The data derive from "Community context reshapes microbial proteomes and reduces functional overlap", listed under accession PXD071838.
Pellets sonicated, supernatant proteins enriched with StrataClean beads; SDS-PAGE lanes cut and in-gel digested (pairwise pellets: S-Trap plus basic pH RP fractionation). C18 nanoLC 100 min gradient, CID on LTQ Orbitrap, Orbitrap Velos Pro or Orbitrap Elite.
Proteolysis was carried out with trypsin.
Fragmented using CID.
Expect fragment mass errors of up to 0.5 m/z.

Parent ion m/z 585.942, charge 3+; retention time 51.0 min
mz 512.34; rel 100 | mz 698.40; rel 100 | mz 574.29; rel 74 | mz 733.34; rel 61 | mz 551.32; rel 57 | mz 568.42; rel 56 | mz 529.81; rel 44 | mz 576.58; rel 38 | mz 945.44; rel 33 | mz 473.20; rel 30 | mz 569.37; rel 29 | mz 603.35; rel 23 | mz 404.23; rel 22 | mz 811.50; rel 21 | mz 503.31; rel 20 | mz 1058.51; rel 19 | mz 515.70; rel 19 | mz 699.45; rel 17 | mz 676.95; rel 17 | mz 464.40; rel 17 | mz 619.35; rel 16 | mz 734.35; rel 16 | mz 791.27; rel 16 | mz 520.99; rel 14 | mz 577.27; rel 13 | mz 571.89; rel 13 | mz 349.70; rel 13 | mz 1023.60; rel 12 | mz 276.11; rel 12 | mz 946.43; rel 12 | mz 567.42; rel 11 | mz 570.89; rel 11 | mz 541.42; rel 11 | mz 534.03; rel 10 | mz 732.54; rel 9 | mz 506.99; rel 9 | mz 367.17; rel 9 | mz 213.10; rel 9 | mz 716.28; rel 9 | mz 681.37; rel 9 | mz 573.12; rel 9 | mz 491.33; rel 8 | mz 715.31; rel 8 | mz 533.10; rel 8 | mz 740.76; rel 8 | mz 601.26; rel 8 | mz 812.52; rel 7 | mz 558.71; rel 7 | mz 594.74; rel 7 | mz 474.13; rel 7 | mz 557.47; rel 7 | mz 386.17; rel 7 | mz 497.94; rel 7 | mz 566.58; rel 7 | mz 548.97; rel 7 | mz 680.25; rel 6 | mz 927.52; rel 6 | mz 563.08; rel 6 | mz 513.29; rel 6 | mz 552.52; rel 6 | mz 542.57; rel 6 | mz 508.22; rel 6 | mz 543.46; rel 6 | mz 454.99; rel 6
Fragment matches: [(404.23, "y3"), (551.32, "y4"), (698.40, "y5"), (349.70, "y5++"), (811.50, "y6"), (1023.60, "y8"), (512.34, "y8++"), (491.33, "b5"), (619.35, "b6"), (733.34, "b7"), (367.17, "b7++"), (945.44, "b9"), (1058.51, "b10"), (529.81, "b10++"), (603.35, "b11++"), (676.95, "b12++"), (791.27, "b14++"), (386.17, "y3-H2O"), (681.37, "y5-NH3"), (503.31, "y8-H2O++"), (601.26, "b6-H2O"), (715.31, "b7-H2O"), (716.28, "b7-NH3"), (520.99, "b10-H2O++"), (276.11, "b2 or y2"), (473.20, "b9++ or b5-H2O"), (699.45, "y5 13C"), (734.35, "b7 13C"), (812.52, "y6 13C"), (946.43, "b9 13C")]
Assignment: QM[+15.9949]GSAQNPDIFFQTR - 0.99
Molecular formula: C75H114N22O25S
Calculated mass: 1754.8046 Da
Matched intensity: 62%
Backbone bonds with an ion: 8 of 14
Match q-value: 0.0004
Measured neutral mass: 1754.804 Da